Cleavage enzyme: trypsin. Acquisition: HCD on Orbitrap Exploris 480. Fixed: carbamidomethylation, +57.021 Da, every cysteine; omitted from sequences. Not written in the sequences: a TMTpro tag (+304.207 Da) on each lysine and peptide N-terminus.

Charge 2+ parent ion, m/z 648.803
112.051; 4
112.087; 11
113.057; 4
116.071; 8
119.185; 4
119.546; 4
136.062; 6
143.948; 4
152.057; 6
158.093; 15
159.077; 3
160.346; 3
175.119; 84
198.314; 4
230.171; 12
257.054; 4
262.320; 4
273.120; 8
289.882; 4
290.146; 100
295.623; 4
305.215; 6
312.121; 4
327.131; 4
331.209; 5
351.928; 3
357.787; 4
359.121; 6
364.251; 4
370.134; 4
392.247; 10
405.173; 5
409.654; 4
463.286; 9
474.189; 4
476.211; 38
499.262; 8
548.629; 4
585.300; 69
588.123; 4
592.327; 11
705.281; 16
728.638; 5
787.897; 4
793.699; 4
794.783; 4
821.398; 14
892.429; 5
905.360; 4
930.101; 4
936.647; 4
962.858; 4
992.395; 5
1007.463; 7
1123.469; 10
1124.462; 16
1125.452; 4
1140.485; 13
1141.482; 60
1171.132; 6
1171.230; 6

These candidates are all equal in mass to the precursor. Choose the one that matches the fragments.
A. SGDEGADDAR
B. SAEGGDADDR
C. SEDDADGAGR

B (SAEGGDADDR). The matched b and y ions number 5 for A, 12 for B and 3 for C.

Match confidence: 0.99
Matched peaks: 112.087 immonium R-NH3 | 158.093 y1-NH3 | 175.119 y1 | 273.120 y2-NH3 | 290.146 y2 | 305.215 cleaved tag | 359.121 int. EGGD | 364.251 a1 | 392.247 b1 | 405.173 y3 | 463.286 b2 | 476.211 y4 | 592.327 b3 | 705.281 y7 | 821.398 b6 | 892.429 b7 | 905.360 y9 | 1007.463 b8